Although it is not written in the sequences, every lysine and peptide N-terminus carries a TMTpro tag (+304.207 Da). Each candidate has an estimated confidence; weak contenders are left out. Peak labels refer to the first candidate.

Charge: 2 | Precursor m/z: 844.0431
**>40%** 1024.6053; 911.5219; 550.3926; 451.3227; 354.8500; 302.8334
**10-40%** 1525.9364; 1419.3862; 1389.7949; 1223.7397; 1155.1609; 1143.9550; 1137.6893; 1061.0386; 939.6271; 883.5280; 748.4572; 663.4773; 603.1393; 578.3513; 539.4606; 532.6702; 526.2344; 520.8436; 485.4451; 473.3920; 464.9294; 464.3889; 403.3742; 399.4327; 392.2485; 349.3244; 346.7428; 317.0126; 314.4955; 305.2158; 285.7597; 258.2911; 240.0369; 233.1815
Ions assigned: 451.3227 [y1 +K] | 550.3926 [y2 +V] | 663.4773 [y3 +L] | 939.6271 [y5 +YL] | 392.2485 [b1 +S] | 578.3513 [b3 +VS] | 748.4572 [b5 +IG] | 911.5219 [b6 +Y] | 1024.6053 [b7 +L] | 1137.6893 [b8 +L] | 883.5280 [a6] | 305.2158 [whole tag]
Candidate: SVSIGYLLVK
P(correct): 99%
Mods: only the fixed ones
Mass error: +8.3 ppm
Matched intensity: 47%
Cleavages seen: 7 of 9
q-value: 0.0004
Species: Mus musculus
Neutral mass: 1686.072 Da

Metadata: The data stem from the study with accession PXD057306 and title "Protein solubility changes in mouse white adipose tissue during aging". Source organism: Mus musculus. The sample: run type: fraction series; material: white adipose tissue; fraction: basic pH reverse phase fraction 12. Enzyme: trypsin. The spectra come from Q Exactive HF, and fragmentation was by HCD.